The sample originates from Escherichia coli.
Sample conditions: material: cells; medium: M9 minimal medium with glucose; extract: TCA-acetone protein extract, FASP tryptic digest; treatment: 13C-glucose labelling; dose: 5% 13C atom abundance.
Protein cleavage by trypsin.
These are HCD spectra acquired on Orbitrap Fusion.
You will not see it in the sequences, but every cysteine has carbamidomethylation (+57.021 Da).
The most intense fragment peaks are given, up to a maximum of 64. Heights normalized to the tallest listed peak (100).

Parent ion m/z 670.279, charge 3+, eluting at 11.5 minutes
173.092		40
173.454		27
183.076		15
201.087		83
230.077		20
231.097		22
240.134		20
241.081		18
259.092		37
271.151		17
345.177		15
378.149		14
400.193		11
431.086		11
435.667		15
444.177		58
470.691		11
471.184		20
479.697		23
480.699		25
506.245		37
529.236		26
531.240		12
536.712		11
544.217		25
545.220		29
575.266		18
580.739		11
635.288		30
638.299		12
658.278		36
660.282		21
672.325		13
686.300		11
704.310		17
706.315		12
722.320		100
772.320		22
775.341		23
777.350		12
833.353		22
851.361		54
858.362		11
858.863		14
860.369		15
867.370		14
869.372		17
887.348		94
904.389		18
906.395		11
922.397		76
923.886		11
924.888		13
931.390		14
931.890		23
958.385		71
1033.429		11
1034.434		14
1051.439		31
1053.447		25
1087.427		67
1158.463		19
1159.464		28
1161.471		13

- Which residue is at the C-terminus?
  Glutamate, i.e. E.

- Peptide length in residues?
  Number of residues: 17.

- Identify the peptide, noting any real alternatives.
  {"NREEENDAEAESEKTEE": "99%"}

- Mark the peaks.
  173.092: int(AE-CO)
183.076: int(AE-H2O)
201.087: int(AE)
230.077: int(ND)
231.097: int(TE)
259.092: y(2)-H2O
271.151: b(2)
345.177: int(SEK)
378.149: y(3)
400.193: b(3)
435.667: b(7)-NH3^2
444.177: b(7)^2
470.691: b(8)-H2O^2
471.184: b(8)-NH3^2
479.697: b(8)^2
506.245: y(4)
529.236: b(4)
544.217: b(9)^2
635.288: y(5)
658.278: b(5)
704.310: y(6)-H2O
722.320: y(6)
772.320: b(6)
833.353: y(7)-H2O
851.361: y(7)
887.348: b(7)
904.389: y(8)-H2O
922.397: y(8)
931.390: b(16)^2
931.890: b(16)^2 isotope
958.385: b(8)
1033.429: y(9)-H2O
1034.434: y(9)-H2O isotope
1051.439: y(9)
1087.427: b(9)
1158.463: b(10)